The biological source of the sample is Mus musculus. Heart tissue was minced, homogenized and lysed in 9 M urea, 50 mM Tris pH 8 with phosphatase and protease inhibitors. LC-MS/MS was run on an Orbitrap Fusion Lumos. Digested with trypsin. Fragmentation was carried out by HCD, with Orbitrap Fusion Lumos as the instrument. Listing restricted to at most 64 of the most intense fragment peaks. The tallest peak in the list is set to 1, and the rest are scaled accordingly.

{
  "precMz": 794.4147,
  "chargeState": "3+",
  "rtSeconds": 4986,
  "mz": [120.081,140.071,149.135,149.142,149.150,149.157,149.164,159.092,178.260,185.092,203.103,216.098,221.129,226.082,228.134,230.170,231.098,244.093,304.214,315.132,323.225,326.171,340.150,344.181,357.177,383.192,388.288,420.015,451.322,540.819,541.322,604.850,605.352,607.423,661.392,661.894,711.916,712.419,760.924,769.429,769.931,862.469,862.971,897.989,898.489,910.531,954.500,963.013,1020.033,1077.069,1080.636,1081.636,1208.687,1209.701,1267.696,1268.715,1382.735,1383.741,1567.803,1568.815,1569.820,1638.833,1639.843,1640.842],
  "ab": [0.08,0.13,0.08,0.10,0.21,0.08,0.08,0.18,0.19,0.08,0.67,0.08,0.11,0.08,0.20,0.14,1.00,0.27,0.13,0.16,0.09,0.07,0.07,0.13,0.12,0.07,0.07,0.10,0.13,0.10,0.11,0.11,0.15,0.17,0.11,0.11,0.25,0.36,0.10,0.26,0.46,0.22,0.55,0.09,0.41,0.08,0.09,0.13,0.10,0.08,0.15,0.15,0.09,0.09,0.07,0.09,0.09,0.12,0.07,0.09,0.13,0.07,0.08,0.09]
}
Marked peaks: 159.092: W immonium | 203.103: a2 | 231.098: b2 | 304.214: y2^2 | 315.132: internal-NEA | 326.171: b3-18 | 344.181: b3 | 357.177: internal-ELN | 451.322: y1 | 540.819: y7^2 | 541.322: y7^2 M+1 | 604.850: y8^2 | 605.352: y8^2 M+1 | 607.423: y2 | 661.392: y9^2 | 661.894: y9^2 M+1 | 711.916: y10^2 | 712.419: y10^2 M+1 | 769.429: y11^2 | 769.931: y11^2 M+1 | 862.469: y12^2 | 897.989: y13^2 | 910.531: y5 | 1080.636: y7 | 1081.636: y7 M+1 | 1208.687: y8 | 1209.701: y8 M+1
Proposed sequence: TELNEAWDTLQGLTSDRK(tmtpro), 99%
Monoisotopic mass: 2380.2195 Da
Precursor mass error: +1.2 ppm
Bonds covered: 12 of 17
From protein: Spectrin alpha chain, erythrocytic 1 (Spta1, P08032)
Protein positions: 1263-1280
Organism: Mus musculus